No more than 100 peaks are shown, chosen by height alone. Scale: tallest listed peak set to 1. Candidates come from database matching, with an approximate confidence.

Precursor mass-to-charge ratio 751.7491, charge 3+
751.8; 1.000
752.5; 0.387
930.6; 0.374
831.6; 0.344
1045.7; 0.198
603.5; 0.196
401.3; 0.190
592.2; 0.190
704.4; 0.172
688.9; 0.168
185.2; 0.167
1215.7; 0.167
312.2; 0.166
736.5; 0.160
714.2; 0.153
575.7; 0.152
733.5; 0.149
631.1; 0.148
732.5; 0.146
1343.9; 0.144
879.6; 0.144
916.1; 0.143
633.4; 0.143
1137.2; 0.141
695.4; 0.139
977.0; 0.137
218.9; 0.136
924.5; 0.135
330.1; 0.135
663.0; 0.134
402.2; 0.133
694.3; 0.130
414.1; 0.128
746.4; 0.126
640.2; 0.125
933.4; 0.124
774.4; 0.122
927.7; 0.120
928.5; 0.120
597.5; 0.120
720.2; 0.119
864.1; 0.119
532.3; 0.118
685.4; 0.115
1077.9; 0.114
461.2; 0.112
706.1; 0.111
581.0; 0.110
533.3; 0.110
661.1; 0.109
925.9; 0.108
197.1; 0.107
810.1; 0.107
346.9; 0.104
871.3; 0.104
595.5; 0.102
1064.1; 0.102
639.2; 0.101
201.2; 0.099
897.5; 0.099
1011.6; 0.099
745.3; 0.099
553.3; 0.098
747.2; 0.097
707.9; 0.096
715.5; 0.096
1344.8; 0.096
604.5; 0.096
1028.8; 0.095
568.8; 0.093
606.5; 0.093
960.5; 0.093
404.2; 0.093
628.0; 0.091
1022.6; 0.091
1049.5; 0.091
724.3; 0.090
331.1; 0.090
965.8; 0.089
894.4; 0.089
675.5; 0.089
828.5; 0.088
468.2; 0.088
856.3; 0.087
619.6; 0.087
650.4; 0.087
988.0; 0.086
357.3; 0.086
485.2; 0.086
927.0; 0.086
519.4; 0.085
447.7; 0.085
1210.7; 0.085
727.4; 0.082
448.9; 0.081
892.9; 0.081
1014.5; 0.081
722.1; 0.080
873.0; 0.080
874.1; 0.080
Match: DTIAPVLTVQGDIVVEAAGVGTK
Posterior probability: 99%
Competing matches: none
Chemical formula: C99H169N25O34
Explained intensity: 20%
Bond coverage: 13 of 22
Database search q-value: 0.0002
Source protein: Type 3a cellulose-binding domain protein (Ccel_1491, B8I218)
Position in protein: 537-559
Taxon: Ruminiclostridium cellulolyticum
Observed mass: 2252.225 Da
Order taken from the database: D1-A4, P5-V6, L7-T8, G11-D12, V20-K23
Explained peaks: 930.6: y10, 831.6: y9, 603.5: y7, 401.3: b4, 1215.7: y13, 312.2: b3-H2O, 732.5: y8, 1343.9: y14, 597.5: b6, 532.3: y6, 461.2: y5, 925.9: b19^2, 1344.8: y14 isotope, 604.5: y7 isotope, 404.2: y4, 1210.7: b12, 722.1: y15^2

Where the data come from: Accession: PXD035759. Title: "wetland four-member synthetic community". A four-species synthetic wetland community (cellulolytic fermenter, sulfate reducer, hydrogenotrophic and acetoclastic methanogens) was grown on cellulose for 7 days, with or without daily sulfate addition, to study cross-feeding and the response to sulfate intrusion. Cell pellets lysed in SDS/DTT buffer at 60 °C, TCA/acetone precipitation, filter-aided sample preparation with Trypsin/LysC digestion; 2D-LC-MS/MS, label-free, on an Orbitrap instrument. Protein digestion was performed with trypsin. Instrument: LTQ Orbitrap Elite; fragmentation: HCD. Fragment masses are of low resolution, good to about 0.5 m/z.